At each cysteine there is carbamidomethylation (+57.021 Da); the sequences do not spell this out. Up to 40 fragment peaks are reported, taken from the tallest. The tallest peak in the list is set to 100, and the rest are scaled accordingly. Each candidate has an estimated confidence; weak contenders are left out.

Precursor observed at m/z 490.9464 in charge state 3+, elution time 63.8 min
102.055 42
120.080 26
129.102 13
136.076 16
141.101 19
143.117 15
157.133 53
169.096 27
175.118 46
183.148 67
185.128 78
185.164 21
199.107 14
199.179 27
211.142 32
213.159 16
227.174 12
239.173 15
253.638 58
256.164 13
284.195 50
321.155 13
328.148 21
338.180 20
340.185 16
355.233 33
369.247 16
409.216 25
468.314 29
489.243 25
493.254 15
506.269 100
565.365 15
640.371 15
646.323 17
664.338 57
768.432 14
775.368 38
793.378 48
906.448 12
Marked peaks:
175.118 → y1 +R
338.180 → y2 +Y
409.216 → y3 +A
506.269 → y4 +P
253.638 → y4(2+)
664.338 → y6 +GT
793.378 → y7 +E
185.128 → b2 +LA
284.195 → b3 +V
468.314 → b5 +IA
565.365 → b6 +P
321.155 → y2-NH3
489.243 → y4-NH3
646.323 → y6-H2O
775.368 → y7-H2O
493.254 → y9-H2O(2+)
157.133 → a2
141.101 → int. AP-CO
169.096 → int. AP
183.148 → int. PI-CO
185.164 → int. VI-CO
199.107 → int. TP
211.142 → int. PI
213.159 → int. VI
340.185 → int. PIE
355.233 → int. AVIA
102.055 → imm. E
136.076 → imm. Y
First choice: LAVIAPIEGTPAYR (very strong, 99%)
Mods: none
Calculated mass: 1469.8242 Da
Precursor mass error: -4.6 ppm
Bonds covered: 10 of 13
From protein: Carboxy-terminal-processing protease (ctpA, A0A0K2GG72)
Residues: 115-128
Organism: Nitrospira moscoviensis
Neutral mass: 1469.817 Da

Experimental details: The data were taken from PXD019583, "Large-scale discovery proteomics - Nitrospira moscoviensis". Sample source (organism): Nitrospira moscoviensis. Sample details: run type: fraction series; strain: M-1; genome: NZ_CP011801.1; material: cells; medium: NOB mineral salts medium with nitrite; setting: membrane bioreactor, steady state; extract: soluble protein fraction, high pH reversed-phase fractionated; fraction: high pH fraction 5. Enzyme: trypsin. Acquisition instrument: Q Exactive.